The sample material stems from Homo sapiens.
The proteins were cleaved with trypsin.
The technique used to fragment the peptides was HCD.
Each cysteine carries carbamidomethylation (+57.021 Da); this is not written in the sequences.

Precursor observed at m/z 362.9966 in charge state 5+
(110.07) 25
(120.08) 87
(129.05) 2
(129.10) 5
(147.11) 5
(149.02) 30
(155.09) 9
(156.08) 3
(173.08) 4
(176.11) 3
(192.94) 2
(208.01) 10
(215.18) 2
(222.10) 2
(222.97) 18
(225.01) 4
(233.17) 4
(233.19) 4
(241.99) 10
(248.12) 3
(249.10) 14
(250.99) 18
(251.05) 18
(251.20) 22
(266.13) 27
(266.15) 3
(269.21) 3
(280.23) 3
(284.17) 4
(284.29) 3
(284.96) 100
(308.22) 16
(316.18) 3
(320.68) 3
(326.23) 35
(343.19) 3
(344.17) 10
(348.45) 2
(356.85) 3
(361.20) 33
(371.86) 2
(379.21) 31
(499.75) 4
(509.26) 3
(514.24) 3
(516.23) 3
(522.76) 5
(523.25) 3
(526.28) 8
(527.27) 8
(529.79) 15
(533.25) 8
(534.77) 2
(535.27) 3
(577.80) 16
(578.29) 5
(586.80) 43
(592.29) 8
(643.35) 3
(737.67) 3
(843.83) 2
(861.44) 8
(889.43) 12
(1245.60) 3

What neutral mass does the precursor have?
The value is 1809.947 Da, the product of (m/z − 1.00728) and 5.

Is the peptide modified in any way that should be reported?
No reportable modification.

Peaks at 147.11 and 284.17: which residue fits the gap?
The peaks are 137.06 apart, matching histidine (H) with residue mass 137.06.

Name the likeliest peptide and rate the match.
HQLFINFRDLGWHK
How sure: 99%

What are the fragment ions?
y1 = 147.11; y2 = 284.17; y4 = 527.27; y5++ = 320.68; y8++ = 529.79; y9++ = 586.80; y10++ = 643.35; b2 = 266.13; b3 = 379.21; b4 = 526.28; y1-H2O = 129.10; y9-NH3++ = 578.29; b2-H2O = 248.12; b2-NH3 = 249.10; b3-H2O = 361.20; int. NFRD = 533.25; immonium H = 110.07; immonium F = 120.08

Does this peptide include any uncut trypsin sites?
1 skipped, after R8.

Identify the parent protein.
Growth/differentiation factor 3 (GDF3, Q9NR23), residues 267 to 280.